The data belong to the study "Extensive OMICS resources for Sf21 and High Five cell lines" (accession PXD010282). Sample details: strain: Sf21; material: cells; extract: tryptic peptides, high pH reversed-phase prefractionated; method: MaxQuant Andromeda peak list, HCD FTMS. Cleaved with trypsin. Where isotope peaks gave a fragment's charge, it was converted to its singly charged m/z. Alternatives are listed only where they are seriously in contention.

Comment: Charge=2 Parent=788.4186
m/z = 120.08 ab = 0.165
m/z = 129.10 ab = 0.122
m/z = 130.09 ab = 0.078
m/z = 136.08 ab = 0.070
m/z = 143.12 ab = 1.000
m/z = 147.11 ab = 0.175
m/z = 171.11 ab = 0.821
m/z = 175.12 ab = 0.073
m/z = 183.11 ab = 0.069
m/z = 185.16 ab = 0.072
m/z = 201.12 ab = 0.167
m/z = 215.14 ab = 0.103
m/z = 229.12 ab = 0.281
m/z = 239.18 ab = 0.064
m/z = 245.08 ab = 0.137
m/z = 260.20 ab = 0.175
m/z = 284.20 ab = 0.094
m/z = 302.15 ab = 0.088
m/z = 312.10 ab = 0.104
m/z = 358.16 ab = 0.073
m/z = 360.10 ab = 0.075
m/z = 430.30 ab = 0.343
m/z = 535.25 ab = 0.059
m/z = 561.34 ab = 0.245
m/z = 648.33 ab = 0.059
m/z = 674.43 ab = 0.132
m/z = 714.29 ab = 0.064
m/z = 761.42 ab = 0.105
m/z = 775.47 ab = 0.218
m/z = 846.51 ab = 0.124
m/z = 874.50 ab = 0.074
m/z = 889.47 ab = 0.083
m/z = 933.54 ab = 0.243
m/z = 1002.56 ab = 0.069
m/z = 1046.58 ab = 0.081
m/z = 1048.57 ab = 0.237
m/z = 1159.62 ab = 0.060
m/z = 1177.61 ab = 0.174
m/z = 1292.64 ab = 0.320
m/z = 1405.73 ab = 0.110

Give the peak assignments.
147.11 -> y1; 260.20 -> y2; 430.30 -> y4; 561.34 -> y5; 674.43 -> y6; 775.47 -> y7; 846.51 -> y8; 933.54 -> y9; 1048.57 -> y10; 1177.61 -> y11; 1292.64 -> y12; 1405.73 -> y13; 171.11 -> b2; 284.20 -> b3; 129.10 -> y1-H2O; 130.09 -> y1-NH3; 143.12 -> a2; 201.12 -> internal LD-CO; 215.14 -> internal TL; 229.12 -> internal LD; 245.08 -> internal DE; 302.15 -> internal LMG; 358.16 -> internal LDE; 360.10 -> internal DED

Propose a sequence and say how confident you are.
1) AVLDEDSATLMGLLK (high, 99%)